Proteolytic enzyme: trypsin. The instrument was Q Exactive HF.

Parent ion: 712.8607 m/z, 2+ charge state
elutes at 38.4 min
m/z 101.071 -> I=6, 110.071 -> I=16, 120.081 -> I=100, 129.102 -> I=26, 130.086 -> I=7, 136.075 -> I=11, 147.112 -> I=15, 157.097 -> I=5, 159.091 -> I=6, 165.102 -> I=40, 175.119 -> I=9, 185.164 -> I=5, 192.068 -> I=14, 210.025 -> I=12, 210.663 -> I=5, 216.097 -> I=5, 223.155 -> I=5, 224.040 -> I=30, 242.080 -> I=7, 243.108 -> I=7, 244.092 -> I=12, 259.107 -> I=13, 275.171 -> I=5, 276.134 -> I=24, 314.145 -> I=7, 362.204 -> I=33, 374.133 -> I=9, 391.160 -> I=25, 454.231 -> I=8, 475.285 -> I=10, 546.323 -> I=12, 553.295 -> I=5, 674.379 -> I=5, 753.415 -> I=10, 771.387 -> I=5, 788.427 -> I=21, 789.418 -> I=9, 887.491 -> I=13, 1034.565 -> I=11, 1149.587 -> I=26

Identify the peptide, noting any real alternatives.
FQDFVNQAISQK (very strong)

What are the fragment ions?
  101.07 imm(Q)
  120.08 imm(F)
  129.10 y_1-H2O
  130.09 y_1-NH3
  147.11 y_1
  216.10 int. SQ
  243.11 int. NQ
  244.09 int. QD
  259.11 b_2-NH3
  275.17 y_2
  276.13 b_2
  314.15 int. NQA
  362.20 y_3
  374.13 b_3-NH3
  391.16 b_3
  475.29 y_4
  546.32 y_5
  674.38 y_6
  788.43 y_7
  887.49 y_8
  1034.57 y_9
  1149.59 y_10

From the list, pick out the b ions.
b2 and b3.